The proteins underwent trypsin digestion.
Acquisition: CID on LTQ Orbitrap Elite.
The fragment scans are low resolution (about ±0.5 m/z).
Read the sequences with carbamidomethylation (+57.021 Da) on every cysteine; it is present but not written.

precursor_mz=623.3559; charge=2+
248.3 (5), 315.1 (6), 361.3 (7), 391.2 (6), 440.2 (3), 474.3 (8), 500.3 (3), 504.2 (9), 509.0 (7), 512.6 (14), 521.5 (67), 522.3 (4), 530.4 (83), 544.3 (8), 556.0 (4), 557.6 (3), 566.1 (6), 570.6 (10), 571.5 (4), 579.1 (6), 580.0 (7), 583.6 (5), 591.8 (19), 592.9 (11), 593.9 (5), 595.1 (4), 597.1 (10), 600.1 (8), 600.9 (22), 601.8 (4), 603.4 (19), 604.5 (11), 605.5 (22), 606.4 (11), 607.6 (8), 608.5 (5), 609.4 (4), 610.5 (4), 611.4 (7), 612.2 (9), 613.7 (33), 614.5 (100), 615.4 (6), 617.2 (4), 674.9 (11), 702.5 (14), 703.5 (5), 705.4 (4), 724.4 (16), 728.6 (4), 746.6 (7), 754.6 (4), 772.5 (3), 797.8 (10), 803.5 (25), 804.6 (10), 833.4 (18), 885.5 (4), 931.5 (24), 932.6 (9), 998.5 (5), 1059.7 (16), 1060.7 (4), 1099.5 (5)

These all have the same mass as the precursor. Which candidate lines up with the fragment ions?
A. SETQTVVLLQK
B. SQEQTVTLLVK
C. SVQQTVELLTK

Best fit: C

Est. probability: 99%
Fragment matches: {"y2": 248.3, "b3": 315.1, "y3": 361.3, "y4": 474.3, "y9-H2O 2+": 521.5, "y9 2+": 530.4, "b5": 544.3, "y10 2+": 580.0, "y5": 603.4, "p-H2O 2+": 614.5, "y6": 702.5, "y6 isotope": 703.5, "b7": 772.5, "y7": 803.5, "y7 isotope": 804.6, "b8": 885.5, "y8": 931.5, "y8 isotope": 932.6, "b9": 998.5, "y9": 1059.7, "y9 isotope": 1060.7, "b10": 1099.5}